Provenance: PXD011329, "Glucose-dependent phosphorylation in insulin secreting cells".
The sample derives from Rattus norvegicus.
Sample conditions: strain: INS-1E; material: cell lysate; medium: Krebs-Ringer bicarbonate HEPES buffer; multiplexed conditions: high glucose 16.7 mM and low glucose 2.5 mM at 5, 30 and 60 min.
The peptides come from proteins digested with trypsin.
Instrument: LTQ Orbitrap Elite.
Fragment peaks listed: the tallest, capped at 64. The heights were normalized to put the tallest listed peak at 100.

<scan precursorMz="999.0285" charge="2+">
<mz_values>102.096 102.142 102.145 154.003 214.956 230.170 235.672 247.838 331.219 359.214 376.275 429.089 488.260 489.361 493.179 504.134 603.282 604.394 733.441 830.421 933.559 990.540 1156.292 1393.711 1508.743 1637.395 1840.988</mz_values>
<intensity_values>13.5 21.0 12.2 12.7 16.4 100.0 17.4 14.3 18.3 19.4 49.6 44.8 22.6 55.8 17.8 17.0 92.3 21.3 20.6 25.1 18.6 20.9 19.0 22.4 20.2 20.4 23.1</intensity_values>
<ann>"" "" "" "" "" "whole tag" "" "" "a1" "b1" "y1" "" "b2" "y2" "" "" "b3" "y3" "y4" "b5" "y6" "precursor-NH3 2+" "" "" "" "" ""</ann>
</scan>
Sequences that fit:
#1 [+229.1629]-EEDLNSFSIEDLK[+229.1629]: 99%
Mods: a TMT 6/10/11-plex tag on the N-terminus and a TMT 6/10/11-plex tag on K13 | Elemental formula: C82[13C]8H143N17[15N]2O31 | Calculated monoisotopic mass: 1996.0406 Da | Precursor mass error: +0.9 ppm | Share of listed intensity explained: 61% | Bonds covered: 9 of 12 | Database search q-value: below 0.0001 | Source protein: Leukotriene A-4 hydrolase (Lta4h, P30349) | Taxon: Rattus norvegicus | Measured neutral mass: 1996.042 Da | Order taken from the database: L4-N5, S6-F7, S8-I9